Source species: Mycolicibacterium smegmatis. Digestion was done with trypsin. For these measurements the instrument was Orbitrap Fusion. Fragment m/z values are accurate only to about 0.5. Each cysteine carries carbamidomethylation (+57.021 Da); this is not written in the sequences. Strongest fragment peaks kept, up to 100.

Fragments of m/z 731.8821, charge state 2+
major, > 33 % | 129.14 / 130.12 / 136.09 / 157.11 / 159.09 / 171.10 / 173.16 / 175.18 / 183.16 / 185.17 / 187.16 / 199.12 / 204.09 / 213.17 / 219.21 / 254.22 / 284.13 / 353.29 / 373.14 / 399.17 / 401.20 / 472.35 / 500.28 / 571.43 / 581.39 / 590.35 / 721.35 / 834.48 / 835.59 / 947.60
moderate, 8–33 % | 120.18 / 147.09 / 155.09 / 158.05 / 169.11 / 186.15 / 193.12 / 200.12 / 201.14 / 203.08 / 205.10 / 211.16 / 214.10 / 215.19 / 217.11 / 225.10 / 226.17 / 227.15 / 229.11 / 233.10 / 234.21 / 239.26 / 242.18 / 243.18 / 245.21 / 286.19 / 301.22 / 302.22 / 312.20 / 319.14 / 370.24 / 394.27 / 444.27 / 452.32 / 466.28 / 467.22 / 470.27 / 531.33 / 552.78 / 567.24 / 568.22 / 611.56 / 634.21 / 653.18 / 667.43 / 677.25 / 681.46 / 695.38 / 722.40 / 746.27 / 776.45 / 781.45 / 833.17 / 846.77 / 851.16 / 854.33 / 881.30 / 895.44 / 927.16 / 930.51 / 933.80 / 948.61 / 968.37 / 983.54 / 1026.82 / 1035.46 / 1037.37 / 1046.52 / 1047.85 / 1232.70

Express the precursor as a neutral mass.
The neutral mass is 1461.750 Da, from (m/z − 1.00728) × 2.

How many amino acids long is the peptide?
The peptide has 14 residues.

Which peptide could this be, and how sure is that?
ETADVILMGASTVR, 0.99

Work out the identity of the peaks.
175.18 -> y1 | 590.35 -> y6 | 721.35 -> y7 | 834.48 -> y8 | 947.60 -> y9 | 1046.52 -> y10 | 581.39 -> y11²⁺ | 1232.70 -> y12 | 667.43 -> y13²⁺ | 302.22 -> b3 | 930.51 -> b9 | 157.11 -> y1-H2O | 444.27 -> y4-H2O | 213.17 -> b2-H2O | 284.13 -> b3-H2O | 399.17 -> b4-H2O | 983.54 -> b10-H2O | 203.08 -> a2 | 722.40 -> y7 M+1 | 948.61 -> y9 M+1

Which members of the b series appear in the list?
b3 and b9.